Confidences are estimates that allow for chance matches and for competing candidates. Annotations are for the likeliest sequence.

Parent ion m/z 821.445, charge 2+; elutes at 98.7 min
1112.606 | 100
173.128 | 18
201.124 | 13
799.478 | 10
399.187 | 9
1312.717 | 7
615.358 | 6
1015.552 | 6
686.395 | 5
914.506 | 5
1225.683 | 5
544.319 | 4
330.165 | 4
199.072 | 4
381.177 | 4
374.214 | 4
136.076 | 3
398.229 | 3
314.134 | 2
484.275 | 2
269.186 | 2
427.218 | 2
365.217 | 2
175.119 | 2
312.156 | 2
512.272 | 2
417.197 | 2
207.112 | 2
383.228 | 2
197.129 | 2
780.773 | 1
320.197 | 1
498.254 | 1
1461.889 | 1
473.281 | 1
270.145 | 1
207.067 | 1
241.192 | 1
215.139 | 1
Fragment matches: 175.119 y1 +R | 374.214 y4 +AAG | 473.281 y5 +V | 544.319 y6 +A | 615.358 y7 +A | 686.395 y8 +A | 799.478 y9 +L | 914.506 y10 +D | 1015.552 y11 +T | 1112.606 y12 +P | 1225.683 y13 +L | 1312.717 y14 +S | 201.124 b2 +SL | 330.165 b3 +E | 417.197 b4 +S | 312.156 b3-H2O | 399.187 b4-H2O | 512.272 b5-H2O | 173.128 a2 | 314.134 PTD internal | 427.218 ESLP internal | 498.254 PTDLA internal
Proposed peptide: SLESLPTDLAAAVAAGR
Confidence: 99%
PTMs: none
Theoretical neutral mass: 1640.8733 Da
Explained intensity: 86%
Backbone bonds with an ion: 13 of 16
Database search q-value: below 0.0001
Protein: Uncharacterized protein (KK1_001457, A0A151SK99)
Taxon: Cajanus cajan
Observed mass: 1640.875 Da
Residues the ladder does not order: S1-L2, A14-G16

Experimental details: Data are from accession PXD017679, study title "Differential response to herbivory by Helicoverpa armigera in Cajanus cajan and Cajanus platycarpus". The biological material was derived from Cajanus cajan. Cleaved with trypsin. Mass spectrometer: Q Exactive HF.